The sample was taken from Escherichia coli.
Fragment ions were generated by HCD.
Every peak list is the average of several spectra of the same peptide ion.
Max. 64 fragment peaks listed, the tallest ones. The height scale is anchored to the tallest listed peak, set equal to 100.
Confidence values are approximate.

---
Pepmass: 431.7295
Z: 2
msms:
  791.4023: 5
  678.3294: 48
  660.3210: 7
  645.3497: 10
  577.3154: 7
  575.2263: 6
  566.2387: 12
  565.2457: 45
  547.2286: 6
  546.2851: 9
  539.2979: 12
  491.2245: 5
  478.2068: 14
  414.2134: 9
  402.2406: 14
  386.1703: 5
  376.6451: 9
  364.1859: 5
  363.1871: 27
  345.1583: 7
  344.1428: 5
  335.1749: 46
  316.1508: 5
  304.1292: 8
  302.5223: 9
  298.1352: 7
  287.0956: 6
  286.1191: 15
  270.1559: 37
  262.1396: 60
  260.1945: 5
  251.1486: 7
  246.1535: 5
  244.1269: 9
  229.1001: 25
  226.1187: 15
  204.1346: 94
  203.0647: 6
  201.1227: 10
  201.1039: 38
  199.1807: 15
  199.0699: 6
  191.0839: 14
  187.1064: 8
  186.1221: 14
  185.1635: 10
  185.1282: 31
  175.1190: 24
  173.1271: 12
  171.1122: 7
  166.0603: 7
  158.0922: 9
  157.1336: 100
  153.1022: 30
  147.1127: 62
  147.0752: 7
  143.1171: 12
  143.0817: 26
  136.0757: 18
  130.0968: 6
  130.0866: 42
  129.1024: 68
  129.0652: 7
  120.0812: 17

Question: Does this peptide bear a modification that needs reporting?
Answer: None.

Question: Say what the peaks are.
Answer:
m/z 147.1127: y(1) +K
m/z 262.1396: y(2) +D
m/z 363.1871: y(3) +T
m/z 565.2457: y(5) +SD
m/z 678.3294: y(6) +L
m/z 185.1282: b(2) +AL
m/z 129.1024: y(1)-H2O
m/z 130.0866: y(1)-NH3
m/z 244.1269: y(2)-H2O
m/z 660.3210: y(6)-H2O
m/z 157.1336: a(2)
m/z 298.1352: internal LSD-H2O
m/z 316.1508: internal LSD
m/z 364.1859: y(3) 13C

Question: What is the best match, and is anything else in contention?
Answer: ALLSDTDK
Chance of being right: 99%

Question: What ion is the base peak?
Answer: Ion: a(2). m/z: 157.1336. Corresponds to the first 2 residues (AL), charge 1+, minus CO.